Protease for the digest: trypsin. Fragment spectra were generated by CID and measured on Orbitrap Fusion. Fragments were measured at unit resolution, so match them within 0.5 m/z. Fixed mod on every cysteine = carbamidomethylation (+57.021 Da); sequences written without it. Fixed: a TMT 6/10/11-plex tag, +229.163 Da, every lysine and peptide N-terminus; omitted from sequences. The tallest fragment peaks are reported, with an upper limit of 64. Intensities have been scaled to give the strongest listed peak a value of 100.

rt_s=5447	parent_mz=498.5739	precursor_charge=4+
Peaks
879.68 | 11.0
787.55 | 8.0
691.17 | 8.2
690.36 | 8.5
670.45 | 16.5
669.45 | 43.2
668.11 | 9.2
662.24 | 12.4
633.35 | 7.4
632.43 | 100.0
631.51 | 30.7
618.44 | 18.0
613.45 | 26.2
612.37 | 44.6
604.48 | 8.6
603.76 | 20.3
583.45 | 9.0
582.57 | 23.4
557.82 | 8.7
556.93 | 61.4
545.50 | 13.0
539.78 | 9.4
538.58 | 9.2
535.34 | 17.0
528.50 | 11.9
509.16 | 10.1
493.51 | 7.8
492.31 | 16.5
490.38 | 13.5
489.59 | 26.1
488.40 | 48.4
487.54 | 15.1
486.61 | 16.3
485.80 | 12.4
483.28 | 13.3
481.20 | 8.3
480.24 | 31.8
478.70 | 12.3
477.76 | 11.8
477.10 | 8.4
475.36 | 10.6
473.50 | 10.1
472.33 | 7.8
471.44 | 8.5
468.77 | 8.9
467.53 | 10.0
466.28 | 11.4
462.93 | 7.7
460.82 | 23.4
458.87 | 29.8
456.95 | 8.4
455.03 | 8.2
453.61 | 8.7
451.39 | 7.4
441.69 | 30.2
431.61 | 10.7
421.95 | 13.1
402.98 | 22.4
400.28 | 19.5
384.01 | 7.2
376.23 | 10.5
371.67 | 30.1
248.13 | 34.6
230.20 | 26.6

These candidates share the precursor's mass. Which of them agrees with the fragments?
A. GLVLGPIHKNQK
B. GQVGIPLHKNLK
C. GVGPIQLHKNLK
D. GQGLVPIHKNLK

A fits best.

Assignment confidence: firm, 98%
Ions assigned:
376.23 → y1
618.44 → y3
488.40 → y4++
556.93 → y5++
662.24 → y7++
441.69 → y7+++
690.36 → y8++
400.28 → b2
612.37 → b4
669.45 → b5
384.01 → b6++
879.68 → b7
509.16 → b8++
787.55 → y10-H2O++
471.44 → a3
670.45 → b5 iso1